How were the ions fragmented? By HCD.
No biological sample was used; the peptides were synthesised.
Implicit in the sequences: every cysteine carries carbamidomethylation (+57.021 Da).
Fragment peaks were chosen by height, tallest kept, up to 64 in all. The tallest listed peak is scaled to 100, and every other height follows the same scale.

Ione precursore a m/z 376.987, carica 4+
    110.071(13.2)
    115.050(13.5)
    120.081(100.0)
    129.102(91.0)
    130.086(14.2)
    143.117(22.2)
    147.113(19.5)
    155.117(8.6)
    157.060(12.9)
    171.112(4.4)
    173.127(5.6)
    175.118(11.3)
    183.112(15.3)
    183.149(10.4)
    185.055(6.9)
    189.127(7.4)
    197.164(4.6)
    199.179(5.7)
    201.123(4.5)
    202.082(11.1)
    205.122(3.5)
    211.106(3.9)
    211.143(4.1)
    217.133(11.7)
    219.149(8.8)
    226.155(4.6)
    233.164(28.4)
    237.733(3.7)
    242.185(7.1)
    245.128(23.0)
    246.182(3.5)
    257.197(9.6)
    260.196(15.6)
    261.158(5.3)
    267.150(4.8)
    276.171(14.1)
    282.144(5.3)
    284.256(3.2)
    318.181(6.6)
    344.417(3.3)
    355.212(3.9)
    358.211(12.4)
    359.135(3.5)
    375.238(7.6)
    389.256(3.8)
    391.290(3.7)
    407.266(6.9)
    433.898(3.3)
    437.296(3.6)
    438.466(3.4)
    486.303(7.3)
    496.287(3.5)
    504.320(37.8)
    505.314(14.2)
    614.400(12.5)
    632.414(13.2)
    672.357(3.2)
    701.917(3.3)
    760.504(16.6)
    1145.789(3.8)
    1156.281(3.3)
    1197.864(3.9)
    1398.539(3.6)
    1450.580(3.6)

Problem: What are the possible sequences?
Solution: SNLGLFIKKPFIK
ID confidence: 99%

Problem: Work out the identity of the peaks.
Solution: 147.113 -> y_1, 260.196 -> y_2, 407.266 -> y_3, 504.320 -> y_4, 632.414 -> y_5, 760.504 -> y_6, 437.296 -> y_7^2+, 202.082 -> b_2, 129.102 -> y_1-H2O, 130.086 -> y_1-NH3, 242.185 -> y_2-H2O, 389.256 -> y_3-H2O, 185.055 -> b_2-NH3, 318.181 -> int. GLF, 358.211 -> int. PFI, 120.081 -> Imm-F

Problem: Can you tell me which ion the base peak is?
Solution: The ion Imm-F gives the peak at m/z 120.081; it corresponds to the immonium ion of phenylalanine.